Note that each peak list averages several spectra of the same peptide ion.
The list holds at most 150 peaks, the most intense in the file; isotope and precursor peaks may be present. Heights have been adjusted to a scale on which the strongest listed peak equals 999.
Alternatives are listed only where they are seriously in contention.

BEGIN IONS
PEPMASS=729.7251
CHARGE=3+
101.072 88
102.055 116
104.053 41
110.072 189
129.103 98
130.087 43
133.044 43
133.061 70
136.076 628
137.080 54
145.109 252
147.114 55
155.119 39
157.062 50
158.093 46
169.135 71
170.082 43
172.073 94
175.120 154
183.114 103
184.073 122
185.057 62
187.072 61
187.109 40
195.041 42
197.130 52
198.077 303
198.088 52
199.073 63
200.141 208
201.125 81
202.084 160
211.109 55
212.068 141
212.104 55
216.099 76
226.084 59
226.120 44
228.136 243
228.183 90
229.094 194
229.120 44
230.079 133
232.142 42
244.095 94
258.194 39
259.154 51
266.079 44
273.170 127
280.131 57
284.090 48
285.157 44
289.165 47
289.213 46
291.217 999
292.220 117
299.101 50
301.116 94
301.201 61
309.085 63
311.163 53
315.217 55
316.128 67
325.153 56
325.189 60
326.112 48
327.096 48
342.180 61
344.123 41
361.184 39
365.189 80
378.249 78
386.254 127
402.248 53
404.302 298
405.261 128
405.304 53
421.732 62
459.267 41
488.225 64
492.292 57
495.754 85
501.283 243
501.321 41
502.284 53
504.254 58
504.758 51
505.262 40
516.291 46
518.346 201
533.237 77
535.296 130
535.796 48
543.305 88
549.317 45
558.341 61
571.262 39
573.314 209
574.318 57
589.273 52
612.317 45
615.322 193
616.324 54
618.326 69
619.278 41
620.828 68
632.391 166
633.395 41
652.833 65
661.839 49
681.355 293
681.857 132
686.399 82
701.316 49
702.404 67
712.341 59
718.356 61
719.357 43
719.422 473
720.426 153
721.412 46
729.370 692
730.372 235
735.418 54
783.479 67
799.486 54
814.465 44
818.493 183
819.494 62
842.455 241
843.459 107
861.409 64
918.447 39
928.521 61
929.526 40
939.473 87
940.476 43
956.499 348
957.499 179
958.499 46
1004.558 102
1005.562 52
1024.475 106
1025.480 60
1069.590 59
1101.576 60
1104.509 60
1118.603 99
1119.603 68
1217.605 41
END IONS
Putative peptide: [+144.1021]-QLDNNLNINGEVSNNIK[+144.1021] (prob. 99%)
Mods: an iTRAQ 4-plex tag on the N-terminus and an iTRAQ 4-plex tag on K17 | Elemental formula: C86[13C]6H155N27[15N]2O32 | Theoretical neutral mass: 2186.1535 Da | Bond coverage: 14 of 16 | Order not fixed by the main ion series: N5-L6, G10-E11
Explained peaks: [(101.072, "immonium Q"), (102.055, "immonium E"), (145.109, "whole tag"), (273.170, "b1"), (285.157, "int. ING"), (291.217, "y1"), (292.220, "y1 M+1"), (301.116, "int. NGE"), (316.128, "int. SNN"), (342.180, "int. NNL"), (344.123, "int. DNN"), (386.254, "b2"), (404.302, "y2"), (405.304, "y2 M+1"), (501.283, "b3"), (501.321, "y3-NH3"), (502.284, "b3 M+1"), (518.346, "y3"), (615.322, "b4"), (616.324, "b4 M+1"), (632.391, "y4"), (633.395, "y4 M+1"), (712.341, "b5-NH3"), (719.422, "y5"), (720.426, "y5 M+1"), (814.465, "a6"), (818.493, "y6"), (819.494, "y6 M+1"), (842.455, "b6"), (843.459, "b6 M+1"), (939.473, "b7-NH3"), (940.476, "b7-NH3 M+1"), (956.499, "b7"), (957.499, "b7 M+1"), (958.499, "b7 M+2"), (1004.558, "y8"), (1005.562, "y8 M+1"), (1069.590, "b8"), (1101.576, "y9-NH3"), (1118.603, "y9"), (1119.603, "y9 M+1")]

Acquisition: Organism: Plasmodium falciparum. For these spectra the fragmentation method was HCD.